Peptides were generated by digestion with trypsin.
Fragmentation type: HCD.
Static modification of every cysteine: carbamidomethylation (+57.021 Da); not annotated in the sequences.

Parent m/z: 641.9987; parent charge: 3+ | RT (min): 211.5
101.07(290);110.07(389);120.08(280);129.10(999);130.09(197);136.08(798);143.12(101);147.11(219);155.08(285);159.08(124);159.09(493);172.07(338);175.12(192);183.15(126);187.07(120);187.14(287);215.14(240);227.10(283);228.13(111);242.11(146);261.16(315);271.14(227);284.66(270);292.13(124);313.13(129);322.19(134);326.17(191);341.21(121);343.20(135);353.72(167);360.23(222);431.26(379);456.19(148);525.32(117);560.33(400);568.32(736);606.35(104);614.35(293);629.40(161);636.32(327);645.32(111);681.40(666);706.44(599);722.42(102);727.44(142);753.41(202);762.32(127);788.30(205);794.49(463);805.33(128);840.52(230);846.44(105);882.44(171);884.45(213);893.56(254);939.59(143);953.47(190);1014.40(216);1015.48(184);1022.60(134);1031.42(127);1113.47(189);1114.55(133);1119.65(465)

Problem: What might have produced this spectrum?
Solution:
  (carb)-KWDTCAPEVILHAVGGK 0.99

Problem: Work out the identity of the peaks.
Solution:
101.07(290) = none;110.07(389) = Imm-H;120.08(280) = none;129.10(999) = y1-18;130.09(197) = y1-17;136.08(798) = none;143.12(101) = none;147.11(219) = y1;155.08(285) = none;159.08(124) = none;159.09(493) = Imm-W;172.07(338) = none;175.12(192) = none;183.15(126) = none;187.07(120) = none;187.14(287) = none;215.14(240) = none;227.10(283) = int. PE;228.13(111) = int. AVG;242.11(146) = none;261.16(315) = y3;271.14(227) = none;284.66(270) = y6^2+;292.13(124) = none;313.13(129) = none;322.19(134) = int. LHA;326.17(191) = int. PEV;341.21(121) = y7^2+;343.20(135) = y4-17;353.72(167) = none;360.23(222) = y4;431.26(379) = y5;456.19(148) = b3-17;525.32(117) = none;560.33(400) = y11^2+;568.32(736) = y6;606.35(104) = none;614.35(293) = none;629.40(161) = none;636.32(327) = prec-17^3+;645.32(111) = none;681.40(666) = y7;706.44(599) = none;722.42(102) = none;727.44(142) = none;753.41(202) = none;762.32(127) = none;788.30(205) = b6-17;794.49(463) = y8;805.33(128) = b6;840.52(230) = none;846.44(105) = none;882.44(171) = none;884.45(213) = none;893.56(254) = y9;939.59(143) = none;953.47(190) = none;1014.40(216) = b8-17;1015.48(184) = none;1022.60(134) = y10;1031.42(127) = b8;1113.47(189) = b9-17;1114.55(133) = none;1119.65(465) = y11

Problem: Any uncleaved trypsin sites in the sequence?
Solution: Missed after K1; count 1.

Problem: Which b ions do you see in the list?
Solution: b6 and b8.

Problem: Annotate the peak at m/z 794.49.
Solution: m/z: 794.49 | Ion: y8 | Description: the last 8 residues (ILHAVGGK), charge 1+

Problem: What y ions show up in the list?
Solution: y1, y3, y4, y5, y6, y7, y8, y9, y10 and y11.